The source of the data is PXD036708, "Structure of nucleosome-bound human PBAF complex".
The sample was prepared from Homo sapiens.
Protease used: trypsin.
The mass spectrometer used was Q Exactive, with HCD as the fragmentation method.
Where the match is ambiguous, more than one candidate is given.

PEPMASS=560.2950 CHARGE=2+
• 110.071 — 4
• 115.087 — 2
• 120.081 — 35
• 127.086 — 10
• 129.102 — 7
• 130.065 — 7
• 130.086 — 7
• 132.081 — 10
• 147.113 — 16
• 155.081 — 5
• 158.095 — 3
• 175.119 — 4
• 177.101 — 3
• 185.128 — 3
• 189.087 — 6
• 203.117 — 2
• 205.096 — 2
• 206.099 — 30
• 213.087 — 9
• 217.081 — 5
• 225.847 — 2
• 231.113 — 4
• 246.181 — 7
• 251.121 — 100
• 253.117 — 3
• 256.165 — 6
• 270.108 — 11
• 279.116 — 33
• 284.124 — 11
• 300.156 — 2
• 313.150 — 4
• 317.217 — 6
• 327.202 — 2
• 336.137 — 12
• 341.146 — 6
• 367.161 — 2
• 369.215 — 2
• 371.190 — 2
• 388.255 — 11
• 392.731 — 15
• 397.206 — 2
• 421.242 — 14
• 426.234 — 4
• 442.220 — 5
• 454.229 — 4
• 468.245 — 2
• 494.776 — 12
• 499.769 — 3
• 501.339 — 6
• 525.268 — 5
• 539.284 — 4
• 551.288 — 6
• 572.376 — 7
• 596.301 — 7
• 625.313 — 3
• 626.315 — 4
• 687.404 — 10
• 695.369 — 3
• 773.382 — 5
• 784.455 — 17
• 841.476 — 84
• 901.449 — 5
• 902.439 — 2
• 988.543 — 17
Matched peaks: y1 +K = 147.113, y2 +V = 246.181, y3 +A = 317.217, y4 +A = 388.255, y5 +L = 501.339, y6 +A = 572.376, y7 +D = 687.404, y8 +P = 784.455, y8 2+ = 392.731, y9 +G = 841.476, y9 2+ = 421.242, y10 +F = 988.543, y10 2+ = 494.776, b2 +MF = 279.116, b3 +G = 336.137, y1-H2O = 129.102, y1-NH3 = 130.086, a2 = 251.121, p-H2O 2+ = 551.288, int. GP-CO = 127.086, int. GP = 155.081, int. FG-CO = 177.101, int. AL = 185.128, int. FG = 205.096, int. PD = 213.087, int. ALA = 256.165, int. GPD = 270.108, int. PDA = 284.124, int. DAL = 300.156, int. ALAA = 327.202, int. GPDA = 341.146, int. DALA = 371.190, int. PDAL = 397.206, int. PDALA = 468.245, int. PDALAA = 539.284, imm(F) = 120.081
First choice: MFGPDALAAVK
Confidence: 99%
Modified residues: none; Molecular formula: C51H82N12O14S; Theoretical neutral mass: 1118.5794 Da; Mass error: -3.5 ppm; Share of listed intensity explained: 78%; Backbone bonds with an ion: 10 of 10; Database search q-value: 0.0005; Neutral mass: 1118.575 Da; Peptide ends: one end was not made by the enzyme; Order not shown by the fragments: none